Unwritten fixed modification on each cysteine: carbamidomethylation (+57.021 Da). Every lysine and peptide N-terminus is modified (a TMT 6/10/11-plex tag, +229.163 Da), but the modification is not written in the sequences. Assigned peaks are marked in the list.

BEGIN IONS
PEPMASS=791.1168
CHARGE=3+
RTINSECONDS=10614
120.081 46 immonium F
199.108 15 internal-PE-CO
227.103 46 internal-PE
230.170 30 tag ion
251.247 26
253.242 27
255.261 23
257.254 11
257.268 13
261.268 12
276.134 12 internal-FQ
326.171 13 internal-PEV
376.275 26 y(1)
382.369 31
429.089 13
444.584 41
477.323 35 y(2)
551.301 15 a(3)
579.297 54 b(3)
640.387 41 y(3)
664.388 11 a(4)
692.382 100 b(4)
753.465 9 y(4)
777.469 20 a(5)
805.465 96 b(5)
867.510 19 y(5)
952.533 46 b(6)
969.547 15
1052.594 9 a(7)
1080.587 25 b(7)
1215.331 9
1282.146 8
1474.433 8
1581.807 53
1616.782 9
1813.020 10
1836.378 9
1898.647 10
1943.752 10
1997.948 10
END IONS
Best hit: GYELLFQPEVVNIYTK
Posterior probability: 99%
Mods: only the fixed ones; Formula: C107[13C]8H177N21[15N]2O30; Mass error: +1.9 ppm; Matched intensity: 66%; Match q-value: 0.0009

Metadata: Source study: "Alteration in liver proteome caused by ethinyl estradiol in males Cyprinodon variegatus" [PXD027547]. The sample was taken from Cyprinodon variegatus. Sample details: run type: fraction series; material: liver; sex: male; TMT mix: 5 ethinyl estradiol 100 ng/L pools and 5 solvent control (DMSO) pools; time: 7 days exposure. Enzyme: trypsin. Tandem mass spectra were obtained on LTQ Orbitrap Elite.